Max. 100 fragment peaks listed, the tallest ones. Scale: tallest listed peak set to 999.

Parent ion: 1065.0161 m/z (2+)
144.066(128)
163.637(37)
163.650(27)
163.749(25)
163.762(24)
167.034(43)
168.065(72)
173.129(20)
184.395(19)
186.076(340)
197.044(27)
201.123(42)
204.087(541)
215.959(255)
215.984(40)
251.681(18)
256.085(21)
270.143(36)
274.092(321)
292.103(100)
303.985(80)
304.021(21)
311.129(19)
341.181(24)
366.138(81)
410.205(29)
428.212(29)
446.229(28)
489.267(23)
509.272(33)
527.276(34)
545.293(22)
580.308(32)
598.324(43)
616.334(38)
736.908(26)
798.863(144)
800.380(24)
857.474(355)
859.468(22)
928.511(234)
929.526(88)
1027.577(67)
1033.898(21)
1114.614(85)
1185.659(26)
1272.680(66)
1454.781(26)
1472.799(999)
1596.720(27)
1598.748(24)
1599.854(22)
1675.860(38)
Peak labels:
mz,ion
1472.799,Y0
204.087,oxonium HexNAc
857.474,y8
186.076,oxonium HexNAc-H2O
274.092,oxonium NeuAc-H2O
928.511,y9
144.066,oxonium HexNAc fragment
292.103,oxonium NeuAc
1114.614,y11
366.138,oxonium HexHexNAc
168.065,oxonium HexNAc-2H2O
1027.577,y10
1272.680,y13
598.324,b7-H2O
201.123,b2
1675.860,Y1
616.334,b7
270.143,b3-H2O
527.276,b6-H2O
428.212,b5-H2O
446.229,b5
736.908,Y0(2+)
1185.659,y12
341.181,b4-H2O
489.267,y4
545.293,b6
173.129,a2
Proposed sequence: VTSASVAPSALDLNK + O-linked sugar of composition HexNAc1Hex1NeuAc1 (+656.228 Da) (site open)
Certainty: 90%
Other possibilities: none
Observed mass: 2128.018 Da

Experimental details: Derived from Bos taurus. Experimental condition: material: testes parenchyma. Proteolysis: trypsin. The instrument was Q Exactive, and the fragmentation method was HCD.